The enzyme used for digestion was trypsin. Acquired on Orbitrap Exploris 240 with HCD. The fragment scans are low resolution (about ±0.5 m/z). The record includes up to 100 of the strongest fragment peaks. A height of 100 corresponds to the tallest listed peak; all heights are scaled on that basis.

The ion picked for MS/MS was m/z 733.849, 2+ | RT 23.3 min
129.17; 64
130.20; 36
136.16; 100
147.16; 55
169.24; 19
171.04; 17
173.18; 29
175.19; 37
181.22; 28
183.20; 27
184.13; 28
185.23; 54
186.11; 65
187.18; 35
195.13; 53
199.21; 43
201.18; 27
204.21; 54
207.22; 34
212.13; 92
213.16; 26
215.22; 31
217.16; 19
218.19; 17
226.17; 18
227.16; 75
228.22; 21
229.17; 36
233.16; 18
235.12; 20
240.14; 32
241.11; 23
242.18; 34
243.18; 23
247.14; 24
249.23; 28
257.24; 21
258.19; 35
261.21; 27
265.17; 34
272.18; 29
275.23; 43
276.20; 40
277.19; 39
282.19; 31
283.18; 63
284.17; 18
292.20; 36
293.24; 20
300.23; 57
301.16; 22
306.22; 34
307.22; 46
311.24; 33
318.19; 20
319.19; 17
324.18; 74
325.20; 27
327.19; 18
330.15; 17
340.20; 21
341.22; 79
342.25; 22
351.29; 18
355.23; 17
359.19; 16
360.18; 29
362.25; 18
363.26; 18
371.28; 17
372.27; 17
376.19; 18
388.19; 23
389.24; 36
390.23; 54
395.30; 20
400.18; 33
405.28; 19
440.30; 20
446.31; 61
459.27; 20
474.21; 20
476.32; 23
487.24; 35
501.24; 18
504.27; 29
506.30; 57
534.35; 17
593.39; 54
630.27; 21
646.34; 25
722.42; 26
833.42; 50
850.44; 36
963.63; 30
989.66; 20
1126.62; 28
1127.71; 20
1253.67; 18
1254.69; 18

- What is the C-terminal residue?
  That is lysine (K).

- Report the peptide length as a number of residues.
  The peptide is 13 residues long.

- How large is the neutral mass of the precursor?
  Neutral mass = 2 × (m/z − 1.00728) = 1465.683 Da.

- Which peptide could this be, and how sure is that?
  NPEYIQEFGNAGK
Confidence: 99%
Other candidates: none close

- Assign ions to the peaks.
  129.17  y1-H2O
136.16  imm. Y
147.16  y1
184.13  a2
195.13  b2-NH3
204.21  y2
212.13  b2
257.24  y3-H2O
275.23  y3
324.18  b3-NH3
341.22  b3
371.28  y4-H2O
372.27  y4-NH3
389.24  y4
446.31  y5
476.32  a4
487.24  b4-NH3
504.27  b4
593.39  y6
722.42  y7
850.44  y8
963.63  y9
1126.62  y10
1127.71  y10 iso1

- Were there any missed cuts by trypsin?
  No, none.

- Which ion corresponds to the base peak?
  For m/z 136.16, the assignment is imm. Y: the immonium ion of tyrosine.